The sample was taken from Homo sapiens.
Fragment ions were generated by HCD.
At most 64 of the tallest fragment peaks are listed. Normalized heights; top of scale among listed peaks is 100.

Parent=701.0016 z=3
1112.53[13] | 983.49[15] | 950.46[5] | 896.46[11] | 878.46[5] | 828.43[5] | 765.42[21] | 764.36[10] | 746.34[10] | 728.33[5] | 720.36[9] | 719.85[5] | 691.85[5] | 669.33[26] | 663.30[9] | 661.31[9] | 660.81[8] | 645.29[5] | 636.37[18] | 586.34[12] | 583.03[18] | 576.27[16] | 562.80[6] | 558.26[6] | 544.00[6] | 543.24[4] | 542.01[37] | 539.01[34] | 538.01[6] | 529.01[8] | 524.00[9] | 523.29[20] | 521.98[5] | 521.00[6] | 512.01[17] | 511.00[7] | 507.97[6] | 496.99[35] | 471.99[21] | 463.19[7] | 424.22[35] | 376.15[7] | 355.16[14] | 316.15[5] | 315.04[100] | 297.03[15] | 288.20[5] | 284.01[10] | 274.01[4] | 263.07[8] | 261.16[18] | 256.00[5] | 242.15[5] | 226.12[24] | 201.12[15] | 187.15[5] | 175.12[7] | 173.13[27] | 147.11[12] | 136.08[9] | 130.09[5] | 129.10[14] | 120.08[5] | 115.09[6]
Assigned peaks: y1 +K at 147.11, y2 +N at 261.16, y3 +Y at 424.22, y4 +V at 523.29, y5 +L at 636.37, y6 +E at 765.42, y7 +M at 896.46, y8 +S at 983.49, y9 +E at 1112.53, y11++ +PQ at 669.33, y12++ +T at 719.85, b2 +SL at 201.12, b3 +D at 316.15, b4 +M(+15.99) at 463.19, b5 +L at 576.27, b6 +S at 663.30, b7 +T at 764.36, y1-H2O at 129.10, y1-NH3 at 130.09, y11-NH3++ at 660.81, b5-H2O at 558.26, b6-H2O at 645.29, b7-H2O at 746.34, a2 at 173.13, PQE internal at 355.16, LDM(+15.99) internal at 376.15, imm Y at 136.08, y11-NH3++ 13C at 661.31
Peptide: SLDM(+15.99)LSTPQESMELVYNK (99%)
Modified residues: oxidation on M4; Error: +3.5 ppm; Intensity explained: 44%; Bonds covered: 15 of 17; Neutral mass: 2099.983 Da; Order not fixed by the main ion series: S1-L2, P8-Q9